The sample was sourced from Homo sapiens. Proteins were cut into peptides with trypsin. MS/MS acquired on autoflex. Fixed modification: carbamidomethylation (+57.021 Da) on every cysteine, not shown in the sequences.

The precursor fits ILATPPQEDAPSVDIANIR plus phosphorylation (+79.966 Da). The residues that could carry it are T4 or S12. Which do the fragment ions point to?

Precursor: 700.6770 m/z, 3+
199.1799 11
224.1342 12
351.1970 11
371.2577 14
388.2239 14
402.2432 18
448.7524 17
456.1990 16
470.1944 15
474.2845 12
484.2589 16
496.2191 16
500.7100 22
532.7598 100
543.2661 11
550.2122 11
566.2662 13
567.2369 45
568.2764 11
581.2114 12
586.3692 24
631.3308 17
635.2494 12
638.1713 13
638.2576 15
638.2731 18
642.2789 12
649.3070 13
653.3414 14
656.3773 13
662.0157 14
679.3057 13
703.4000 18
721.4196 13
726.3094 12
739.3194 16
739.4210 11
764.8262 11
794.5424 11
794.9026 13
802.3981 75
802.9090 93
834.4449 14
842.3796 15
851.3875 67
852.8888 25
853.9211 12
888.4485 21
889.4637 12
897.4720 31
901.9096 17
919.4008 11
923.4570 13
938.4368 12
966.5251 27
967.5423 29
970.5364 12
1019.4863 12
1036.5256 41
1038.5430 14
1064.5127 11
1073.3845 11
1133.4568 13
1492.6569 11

The site is S12, and the peptide is written ILATPPQEDAPS[Phospho]VDIANIR. Checked against y9²⁺ at 532.7598, y15²⁺ at 851.3875 and b10 at 1036.5256: S12 fits, no fit for T4.

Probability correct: 99%
Peak annotations:
| m/z | ion |
|---|---|
| 199.18 | a2 |
| 351.20 | y6²⁺ |
| 402.24 | y3 |
| 532.76 | y9²⁺ |
| 567.24 | int. PPQED |
| 568.28 | y10²⁺ |
| 586.37 | y5 |
| 638.27 | int. PPQEDA |
| 703.40 | b7-H2O |
| 721.42 | b7 |
| 802.40 | y15-H3PO4²⁺ |
| 842.38 | y15-H2O²⁺ |
| 851.39 | y15²⁺ |
| 888.45 | y17-H3PO4²⁺ |
| 901.91 | y16²⁺ |
| 966.53 | y9-H3PO4 |
| 1019.49 | b10-NH3 |
| 1036.53 | b10 |
| 1064.51 | y9 |